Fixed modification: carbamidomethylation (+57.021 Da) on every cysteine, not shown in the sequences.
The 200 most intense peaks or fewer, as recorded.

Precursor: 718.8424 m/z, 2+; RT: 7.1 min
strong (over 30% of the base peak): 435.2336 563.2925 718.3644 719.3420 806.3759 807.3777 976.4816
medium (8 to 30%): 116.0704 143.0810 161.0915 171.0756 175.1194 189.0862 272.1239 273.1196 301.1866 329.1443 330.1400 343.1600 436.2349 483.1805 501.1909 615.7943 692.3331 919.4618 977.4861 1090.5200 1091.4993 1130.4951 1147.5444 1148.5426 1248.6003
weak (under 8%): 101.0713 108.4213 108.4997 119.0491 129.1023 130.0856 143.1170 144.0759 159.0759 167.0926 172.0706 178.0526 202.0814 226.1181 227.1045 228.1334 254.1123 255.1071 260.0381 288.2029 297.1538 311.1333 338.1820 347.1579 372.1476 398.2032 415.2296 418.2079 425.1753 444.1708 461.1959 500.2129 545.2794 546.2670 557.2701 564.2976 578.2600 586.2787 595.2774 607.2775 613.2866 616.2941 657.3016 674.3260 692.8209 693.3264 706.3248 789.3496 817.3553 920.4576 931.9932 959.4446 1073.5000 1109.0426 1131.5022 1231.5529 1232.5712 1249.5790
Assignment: STTGNGINEQPYR
Est. probability: 99%
Precursor mass error: +0.7 ppm | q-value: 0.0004 | Organism: Dictyostelium discoideum | Measured neutral mass: 1435.670 Da
Labelled peaks: y1 175.1194, y2 338.1820, y3 435.2336, y4 563.2925, y5 692.3331, y6 806.3759, y7 919.4618, y8 976.4816, y9 1090.5200, y10 1147.5444, y11 1248.6003, b2 189.0862, b4 347.1579, b5 461.1959, y3-NH3 418.2079, y4-H2O 545.2794, y4-NH3 546.2670, y5-H2O 674.3260, y6-NH3 789.3496, y9-NH3 1073.5000, y11-H2O(2+) 615.7943, b2-H2O 171.0756, b3-H2O 272.1239, b4-H2O 329.1443, b5-NH3 444.1708, b6-H2O 500.2129, b6-NH3 501.1909, b7-H2O 613.2866, a2 161.0915, internal GN-CO 144.0759, internal TG 159.0759, internal GN 172.0706, internal QP 226.1181, internal IN 228.1334, internal TGN-H2O 255.1071, internal TGN 273.1196, internal TGNG 330.1400, internal NEQ 372.1476, imm(Q) 101.0713, y3 iso1 436.2349, y4 iso1 564.2976, y11-H2O(2+) iso1 616.2941, y6 iso1 807.3777, y7 iso1 920.4576, y8 iso1 977.4861, y10 iso1 1148.5426

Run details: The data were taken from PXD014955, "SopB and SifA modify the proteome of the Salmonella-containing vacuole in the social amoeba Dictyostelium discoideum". Species in the dataset: Dictyostelium discoideum and Salmonella enterica subsp. enterica serovar Typhimurium str. 14028S. The study asks how the Salmonella Typhimurium effectors SopB and SifA remodel the Salmonella-containing vacuole in the amoeba Dictyostelium discoideum. Fractions enriched in the vacuoles were isolated from amoebae infected with wild-type, sopB or sifA bacteria and analysed by gel-fractionated shotgun proteomics. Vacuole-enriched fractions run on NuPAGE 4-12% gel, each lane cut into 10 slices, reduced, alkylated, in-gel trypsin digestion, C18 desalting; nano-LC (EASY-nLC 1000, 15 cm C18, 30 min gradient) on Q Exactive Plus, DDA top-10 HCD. Conditions of this sample: fraction: gel slice 3. Peptides were generated by digestion with trypsin. Precursor fragmentation: HCD.